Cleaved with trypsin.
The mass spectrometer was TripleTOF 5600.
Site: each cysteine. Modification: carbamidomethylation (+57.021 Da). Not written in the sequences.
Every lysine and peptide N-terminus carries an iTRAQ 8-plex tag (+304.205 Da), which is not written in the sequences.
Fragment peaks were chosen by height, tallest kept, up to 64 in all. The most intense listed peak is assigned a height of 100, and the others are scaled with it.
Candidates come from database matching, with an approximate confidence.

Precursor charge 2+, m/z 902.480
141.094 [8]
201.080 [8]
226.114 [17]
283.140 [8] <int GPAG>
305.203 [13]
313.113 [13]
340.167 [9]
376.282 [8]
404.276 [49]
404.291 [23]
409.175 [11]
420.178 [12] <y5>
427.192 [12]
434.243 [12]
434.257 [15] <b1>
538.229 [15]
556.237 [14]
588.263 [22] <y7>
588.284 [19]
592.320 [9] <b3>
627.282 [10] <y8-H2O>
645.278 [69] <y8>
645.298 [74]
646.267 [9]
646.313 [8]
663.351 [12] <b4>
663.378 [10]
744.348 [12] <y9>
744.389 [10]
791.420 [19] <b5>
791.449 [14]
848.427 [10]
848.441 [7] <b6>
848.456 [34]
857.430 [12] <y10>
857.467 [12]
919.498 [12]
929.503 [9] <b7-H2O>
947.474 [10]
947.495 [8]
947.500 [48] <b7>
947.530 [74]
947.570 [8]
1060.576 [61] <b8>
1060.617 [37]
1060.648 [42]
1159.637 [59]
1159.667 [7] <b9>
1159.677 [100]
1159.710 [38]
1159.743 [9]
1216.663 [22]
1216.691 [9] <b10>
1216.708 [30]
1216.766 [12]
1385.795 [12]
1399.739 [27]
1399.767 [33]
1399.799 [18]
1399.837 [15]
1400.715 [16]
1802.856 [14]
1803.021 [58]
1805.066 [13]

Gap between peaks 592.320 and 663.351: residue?
The peaks are 71.031 apart, matching alanine (A) with residue mass 71.037.

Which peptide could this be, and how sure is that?
#1 EGTAQGVLVGPAGGSEA - firm, 99%

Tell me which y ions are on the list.
y5, y7, y8, y9 and y10.

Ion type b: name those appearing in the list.
b1, b3, b4, b5, b6, b7, b8, b9 and b10.

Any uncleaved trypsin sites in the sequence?
None present.